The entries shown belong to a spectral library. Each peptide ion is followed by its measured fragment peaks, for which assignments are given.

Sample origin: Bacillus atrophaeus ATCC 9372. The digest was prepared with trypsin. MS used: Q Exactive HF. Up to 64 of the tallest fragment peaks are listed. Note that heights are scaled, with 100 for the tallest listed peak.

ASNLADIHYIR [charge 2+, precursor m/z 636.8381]
110.07 <4> (imm(H))
113.07 <4>
129.10 <10>
131.08 <7> (a2)
159.08 <8> (b2)
175.12 <23> (y1)
183.11 <3>
186.12 <20>
200.14 <17> (int NL-CO)
202.08 <12> (int SN)
214.12 <13>
228.13 <13> (int NL)
243.13 <4>
245.12 <4> (a3)
255.11 <13> (b3-H2O)
273.12 <44> (b3)
285.16 <9>
288.20 <11> (y2)
294.67 <3>
299.17 <4> (int NLA)
300.15 <3> (int LAD)
315.17 <7> (int SNL)
341.18 <8>
351.21 <6> (y5(2+))
358.21 <14> (a4)
368.19 <3> (b4-H2O)
386.20 <13> (b4)
408.72 <4> (y6(2+))
412.22 <6>
414.20 <4>
440.21 <4> (b5-NH3)
444.24 <9> (y7(2+))
451.27 <23> (y3)
457.24 <4> (b5)
471.29 <5>
500.78 <5> (y8(2+))
505.77 <4>
549.29 <3> (y9-NH3(2+))
557.81 <7> (y9(2+))
571.29 <3> (y4-NH3)
572.28 <6>
588.32 <44> (y4)
601.32 <7> (y10(2+))
604.34 <6>
606.80 <4>
615.76 <4>
627.83 <3> (precursor-H2O(2+))
628.33 <7> (precursor-NH3(2+))
701.41 <55> (y5)
703.40 <4>
713.37 <4>
790.41 <5>
799.40 <4> (y6-NH3)
816.43 <69> (y6)
826.42 <4>
869.46 <3> (y7-H2O)
870.45 <4> (y7-NH3)
887.47 <100> (y7)
891.46 <14>
897.45 <9>
990.53 <8>
1000.55 <21> (y8)
1061.57 <14>
1114.60 <9> (y9)
Confidence: confident

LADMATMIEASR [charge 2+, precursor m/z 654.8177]
101.07 <11>
102.06 <15> (imm(E))
104.05 <11> (imm(M))
110.07 <19>
120.08 <39>
129.10 <65>
130.09 <13>
136.08 <58>
143.12 <17>
147.11 <25>
157.10 <19>
157.13 <53> (a2)
167.08 <12>
171.08 <12>
171.11 <12>
175.12 <31> (y1)
185.09 <25>
185.13 <48> (b2)
185.16 <13>
201.12 <22>
207.11 <35>
219.08 <13>
227.18 <10>
229.12 <21>
234.14 <15>
243.13 <10> (int IE)
262.15 <9> (y2)
266.15 <19>
284.16 <23>
300.15 <89> (b3)
303.43 <10>
318.11 <14> (int ADM)
333.19 <20> (y3)
348.19 <9>
355.20 <17>
371.19 <9>
389.15 <13> (int ADMA)
462.23 <19> (y4)
496.25 <11> (y9-H2O(2+))
508.28 <11>
512.27 <10>
540.35 <32>
540.85 <36>
575.32 <34> (y5)
612.42 <54>
683.45 <45>
706.36 <53> (y6)
717.30 <14>
734.33 <13> (b7)
763.39 <11>
764.38 <9>
796.54 <61>
807.40 <100> (y7)
860.42 <15> (y8-H2O)
878.44 <86> (y8)
889.25 <12>
895.61 <12>
904.44 <14>
982.64 <17>
991.47 <9> (y9-H2O)
1009.47 <29> (y9)
1079.70 <16>
1124.50 <66> (y10)
1195.55 <16> (y11)
Confidence: confident